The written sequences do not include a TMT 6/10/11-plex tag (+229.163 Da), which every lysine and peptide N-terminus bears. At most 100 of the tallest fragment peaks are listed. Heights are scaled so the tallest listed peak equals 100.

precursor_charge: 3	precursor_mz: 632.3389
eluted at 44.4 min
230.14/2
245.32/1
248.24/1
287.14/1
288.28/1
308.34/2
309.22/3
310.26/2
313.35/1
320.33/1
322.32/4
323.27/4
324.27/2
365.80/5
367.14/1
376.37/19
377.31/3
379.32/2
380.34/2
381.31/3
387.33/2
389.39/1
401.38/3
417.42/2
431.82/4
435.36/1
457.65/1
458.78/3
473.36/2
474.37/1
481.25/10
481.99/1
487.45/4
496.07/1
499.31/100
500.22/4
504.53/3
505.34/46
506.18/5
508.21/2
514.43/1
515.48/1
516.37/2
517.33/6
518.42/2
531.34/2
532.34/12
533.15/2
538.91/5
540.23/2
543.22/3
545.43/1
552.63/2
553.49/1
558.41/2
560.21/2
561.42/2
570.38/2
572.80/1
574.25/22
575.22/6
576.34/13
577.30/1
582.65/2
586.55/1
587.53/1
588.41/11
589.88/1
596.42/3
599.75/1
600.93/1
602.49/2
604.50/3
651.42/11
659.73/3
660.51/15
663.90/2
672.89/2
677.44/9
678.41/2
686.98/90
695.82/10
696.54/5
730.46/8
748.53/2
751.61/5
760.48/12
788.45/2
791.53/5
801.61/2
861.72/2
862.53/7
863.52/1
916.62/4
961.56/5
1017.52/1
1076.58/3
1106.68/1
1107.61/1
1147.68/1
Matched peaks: 376.37 is y1, 377.31 is y1 M+1, 481.25 is b7++, 487.45 is y2-H2O, 505.34 is y2, 506.18 is y2 M+1, 517.33 is y8++, 538.91 is b8++, 574.25 is b9++, 576.34 is y3, 577.30 is y3 M+1, 651.42 is b11-H2O++, 660.51 is b11++, 677.44 is y4, 678.41 is y4 M+1, 686.98 is b12-H2O++, 695.82 is b12++, 730.46 is y5-H2O, 748.53 is y5, 791.53 is b5, 862.53 is b6, 863.52 is b6 M+1, 961.56 is b7, 1076.58 is b8
Putative peptide: ETTTEAVDAATAEK
Conf.: 0.99
Modified residues: only the fixed ones
Formula: C74[13C]8H137N17[15N]2O31
Error: +0.6 ppm
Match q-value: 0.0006
Species: Streptococcus sp.
Specificity: one end was not made by the enzyme

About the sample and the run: Sample species: Homo sapiens. Recorded for this sample: extract: KDM4C chromatin immunoprecipitation (RIME). Digestion: trypsin. Spectra from LTQ Orbitrap Velos, fragmentation method CID. Low-resolution MS/MS; allow 0.5 m/z on fragment masses.